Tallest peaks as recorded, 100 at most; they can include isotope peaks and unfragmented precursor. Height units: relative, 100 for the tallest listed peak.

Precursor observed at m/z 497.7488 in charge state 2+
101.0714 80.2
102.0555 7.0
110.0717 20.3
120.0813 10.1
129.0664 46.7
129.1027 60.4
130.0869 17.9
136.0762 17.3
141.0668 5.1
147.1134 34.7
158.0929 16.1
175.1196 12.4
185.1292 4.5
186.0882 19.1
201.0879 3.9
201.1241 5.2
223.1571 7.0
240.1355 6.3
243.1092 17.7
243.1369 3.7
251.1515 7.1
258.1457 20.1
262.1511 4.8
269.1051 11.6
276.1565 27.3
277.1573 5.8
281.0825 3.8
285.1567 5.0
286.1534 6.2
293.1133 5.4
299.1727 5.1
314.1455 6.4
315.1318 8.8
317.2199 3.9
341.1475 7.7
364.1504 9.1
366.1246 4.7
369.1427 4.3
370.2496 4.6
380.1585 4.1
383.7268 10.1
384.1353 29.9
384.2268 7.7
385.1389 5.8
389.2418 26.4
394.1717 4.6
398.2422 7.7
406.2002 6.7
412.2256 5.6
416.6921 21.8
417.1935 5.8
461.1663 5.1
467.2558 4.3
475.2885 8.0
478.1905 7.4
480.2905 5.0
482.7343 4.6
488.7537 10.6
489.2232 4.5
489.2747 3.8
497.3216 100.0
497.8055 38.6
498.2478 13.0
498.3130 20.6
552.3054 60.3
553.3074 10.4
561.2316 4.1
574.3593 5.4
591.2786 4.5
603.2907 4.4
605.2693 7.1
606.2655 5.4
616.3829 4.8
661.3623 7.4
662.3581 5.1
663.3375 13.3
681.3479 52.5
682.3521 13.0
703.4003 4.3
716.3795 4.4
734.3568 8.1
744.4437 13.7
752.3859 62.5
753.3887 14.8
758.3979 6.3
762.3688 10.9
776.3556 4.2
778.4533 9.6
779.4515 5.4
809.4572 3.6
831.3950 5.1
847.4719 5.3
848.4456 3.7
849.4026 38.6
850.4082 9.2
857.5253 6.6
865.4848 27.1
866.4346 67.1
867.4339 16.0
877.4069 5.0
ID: GANAEYLEK (99%)
Modified residues: none
Calculated mass: 993.4767 Da
Precursor error: +6.4 ppm
Explained intensity: 56%
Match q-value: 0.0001
From protein: Glu/Leu/Phe/Val dehydrogenase family protein (DVU_0964, Q72DG5)
Taxon: Nitratidesulfovibrio vulgaris
Observed mass: 993.483 Da
Annotated peaks:
101.0714 → a2
866.4346 → y7
752.3859 → y6
129.1027 → y1-H2O
552.3054 → y4
681.3479 → y5
129.0664 → b2
849.4026 → y7-NH3
147.1134 → y1
276.1565 → y2
389.2418 → y3
258.1457 → y2-H2O
186.0882 → int(AN)
130.0869 → y1-NH3
243.1092 → b3
136.0762 → Imm-Y
158.0929 → int(AN-CO)
867.4339 → y7 iso1
753.3887 → y6 iso1
663.3375 → y5-H2O
682.3521 → y5 iso1
553.3074 → y4 iso1
850.4082 → y7-NH3 iso1
364.1504 → int(AEY)
315.1318 → int(NAE)
102.0555 → Imm-E
406.2002 → int(EYL)
314.1455 → b4
286.1534 → a4
277.1573 → int(YL)
293.1133 → int(EY)
201.0879 → int(AE)
243.1369 → int(LE)
Likely interfering peptide: KSGFVSAGLK, charge 2, m/z 497.29; its peaks: y3 317.2199, y5 475.2885, y6 574.3593, y8 778.4533, b9 847.4719, y9 865.4848

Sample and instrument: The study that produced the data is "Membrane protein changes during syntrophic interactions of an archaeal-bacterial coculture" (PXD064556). Organisms in this study: Nitratidesulfovibrio vulgaris str. Hildenborough and Methanococcus maripaludis S2. The sample: material: whole cells; medium: CCMA medium, anaerobic, 37 °C; time: stationary phase. Proteins were cut into peptides with trypsin. The instrument in this experiment was Orbitrap Exploris 480; ions were fragmented by HCD.